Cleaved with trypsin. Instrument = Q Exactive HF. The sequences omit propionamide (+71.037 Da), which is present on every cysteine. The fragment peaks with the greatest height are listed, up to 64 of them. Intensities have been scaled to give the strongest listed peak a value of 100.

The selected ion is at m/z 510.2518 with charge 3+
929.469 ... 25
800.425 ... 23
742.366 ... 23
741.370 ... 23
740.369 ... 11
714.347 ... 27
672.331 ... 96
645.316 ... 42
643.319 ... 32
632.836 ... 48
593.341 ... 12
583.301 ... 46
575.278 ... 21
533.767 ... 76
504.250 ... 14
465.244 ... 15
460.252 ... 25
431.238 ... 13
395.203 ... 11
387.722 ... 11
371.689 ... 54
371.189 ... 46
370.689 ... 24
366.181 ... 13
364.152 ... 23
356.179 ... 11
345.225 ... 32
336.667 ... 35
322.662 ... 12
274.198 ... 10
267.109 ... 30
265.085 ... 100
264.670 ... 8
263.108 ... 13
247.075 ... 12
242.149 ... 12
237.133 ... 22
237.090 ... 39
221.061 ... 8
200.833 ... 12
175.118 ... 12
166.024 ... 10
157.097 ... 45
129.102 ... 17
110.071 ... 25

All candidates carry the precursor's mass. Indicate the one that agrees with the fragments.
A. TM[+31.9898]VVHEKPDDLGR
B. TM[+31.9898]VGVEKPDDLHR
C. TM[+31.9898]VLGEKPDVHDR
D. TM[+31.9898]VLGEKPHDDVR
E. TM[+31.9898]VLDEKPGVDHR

TM[+31.9898]VVHEKPDDLGR (A).

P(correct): 90%
Interpreted peaks:
H immonium: 110.071
y1: 175.118
a2: 237.090
int. VH: 237.133
b2-18: 247.075
int. M[+31.9898]V: 263.108
b2: 265.085
int. HE: 267.109
y6^2: 336.667
y3: 345.225
b3: 364.152
int. HEK: 395.203
y4: 460.252
int. VVHE: 465.244
prec-18^3: 504.250
y9^2: 533.767
y5: 575.278
y10^2: 583.301
y11^2: 632.836
y6: 672.331
y12^2: 714.347
y7: 800.425
y8: 929.469